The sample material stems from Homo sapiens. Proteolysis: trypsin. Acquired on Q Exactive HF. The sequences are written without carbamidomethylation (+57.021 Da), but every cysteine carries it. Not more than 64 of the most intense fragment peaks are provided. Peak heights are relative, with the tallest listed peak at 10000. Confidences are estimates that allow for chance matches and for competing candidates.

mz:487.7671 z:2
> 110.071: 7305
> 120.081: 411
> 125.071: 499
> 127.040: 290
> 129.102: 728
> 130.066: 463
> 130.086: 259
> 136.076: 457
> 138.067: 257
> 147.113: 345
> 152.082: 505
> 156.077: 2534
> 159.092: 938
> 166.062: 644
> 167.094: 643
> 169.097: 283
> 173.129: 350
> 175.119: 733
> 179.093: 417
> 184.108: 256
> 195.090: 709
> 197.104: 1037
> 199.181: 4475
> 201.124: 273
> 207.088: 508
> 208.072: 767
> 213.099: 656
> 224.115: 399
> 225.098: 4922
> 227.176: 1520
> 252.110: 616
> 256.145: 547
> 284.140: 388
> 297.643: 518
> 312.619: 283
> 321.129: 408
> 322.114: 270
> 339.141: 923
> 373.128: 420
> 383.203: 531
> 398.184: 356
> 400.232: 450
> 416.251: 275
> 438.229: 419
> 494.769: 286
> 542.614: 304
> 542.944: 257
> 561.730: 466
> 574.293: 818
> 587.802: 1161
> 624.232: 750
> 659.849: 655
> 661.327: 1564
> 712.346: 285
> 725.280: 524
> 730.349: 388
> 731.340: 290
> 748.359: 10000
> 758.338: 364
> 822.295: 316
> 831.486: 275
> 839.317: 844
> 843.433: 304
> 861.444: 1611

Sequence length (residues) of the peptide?
9 residues long.

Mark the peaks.
175.119 y1 +R | 400.232 y3 +PQ | 574.293 y5 +SS | 661.327 y6 +S | 748.359 y7 +S | 861.444 y8 +L | 227.176 b2 +IL | 383.203 y3-NH3 | 730.349 y7-H2O | 843.433 y8-H2O | 199.181 a2

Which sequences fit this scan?
ILSSSSPQR
Certainty: 99%
Other contenders: nothing close

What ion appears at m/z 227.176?
Peak m/z 227.176 -> b2: the first 2 residues (IL), charge 1+.

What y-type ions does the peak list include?
y1, y3, y5, y6, y7 and y8.